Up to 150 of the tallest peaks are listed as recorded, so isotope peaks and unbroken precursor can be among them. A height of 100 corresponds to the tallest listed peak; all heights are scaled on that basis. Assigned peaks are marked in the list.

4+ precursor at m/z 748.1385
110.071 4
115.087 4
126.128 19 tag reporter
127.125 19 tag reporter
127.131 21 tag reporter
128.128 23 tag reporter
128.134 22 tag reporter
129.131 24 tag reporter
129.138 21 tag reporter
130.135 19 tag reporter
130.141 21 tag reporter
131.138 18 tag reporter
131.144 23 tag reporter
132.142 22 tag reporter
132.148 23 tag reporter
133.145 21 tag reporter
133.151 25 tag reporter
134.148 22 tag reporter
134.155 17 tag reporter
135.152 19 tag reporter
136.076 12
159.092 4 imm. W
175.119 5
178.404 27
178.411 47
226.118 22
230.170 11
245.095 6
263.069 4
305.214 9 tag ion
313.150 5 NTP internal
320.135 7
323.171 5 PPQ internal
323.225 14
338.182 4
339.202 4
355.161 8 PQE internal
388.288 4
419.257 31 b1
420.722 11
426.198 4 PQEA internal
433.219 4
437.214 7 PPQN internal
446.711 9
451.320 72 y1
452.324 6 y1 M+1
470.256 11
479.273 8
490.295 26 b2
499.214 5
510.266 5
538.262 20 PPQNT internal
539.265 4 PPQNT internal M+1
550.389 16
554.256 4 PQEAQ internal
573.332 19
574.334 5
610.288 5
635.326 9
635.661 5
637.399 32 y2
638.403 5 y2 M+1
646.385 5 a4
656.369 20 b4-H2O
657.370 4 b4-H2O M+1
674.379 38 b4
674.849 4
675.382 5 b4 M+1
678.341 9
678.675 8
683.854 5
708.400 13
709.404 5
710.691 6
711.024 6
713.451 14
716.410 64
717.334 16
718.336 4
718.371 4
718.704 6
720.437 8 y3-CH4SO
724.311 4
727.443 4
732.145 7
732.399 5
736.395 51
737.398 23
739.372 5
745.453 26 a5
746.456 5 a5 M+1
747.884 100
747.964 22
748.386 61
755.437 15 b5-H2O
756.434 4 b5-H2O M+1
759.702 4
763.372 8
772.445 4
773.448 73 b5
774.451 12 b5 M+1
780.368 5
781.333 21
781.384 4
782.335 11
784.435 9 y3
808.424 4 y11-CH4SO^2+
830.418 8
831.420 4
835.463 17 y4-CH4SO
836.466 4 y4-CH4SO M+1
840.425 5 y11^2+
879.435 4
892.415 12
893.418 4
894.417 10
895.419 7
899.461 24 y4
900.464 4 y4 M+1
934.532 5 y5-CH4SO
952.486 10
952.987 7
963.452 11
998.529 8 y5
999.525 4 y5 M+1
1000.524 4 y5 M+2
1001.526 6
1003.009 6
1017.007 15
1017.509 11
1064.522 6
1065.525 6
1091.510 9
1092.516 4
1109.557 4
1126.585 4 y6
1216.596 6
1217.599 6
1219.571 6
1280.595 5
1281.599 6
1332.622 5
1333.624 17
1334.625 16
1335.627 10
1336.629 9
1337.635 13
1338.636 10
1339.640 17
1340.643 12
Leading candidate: (+304.21)-NAPSVPPQNTPQEAQQVDM(+15.99)WK(+304.21)
Estimated confidence: 99%
Runners-up: none in contention
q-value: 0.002; Protein match: Cleavage stimulation factor subunit 3 (CSTF3, Q12996); Residues: 233-253; Organism: Homo sapiens; Observed mass: 2988.525 Da; Order not shown by the fragments: P3-S4, P6-T10, P11-Q15

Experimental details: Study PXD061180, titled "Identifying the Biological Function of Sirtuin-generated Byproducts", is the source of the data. Derived from Homo sapiens. Sample conditions: strain: HCT116; material: cell lysate; extract: soluble fraction after 48-58 °C heat gradient; multiplexed treatments: water control, O-acetyl-ADP-ribose, ADP-ribose, nicotinamide, NAD, AMP (1 mM each). The digestion used trypsin. Instrument used: Orbitrap Fusion Lumos. Fragmentation used: HCD.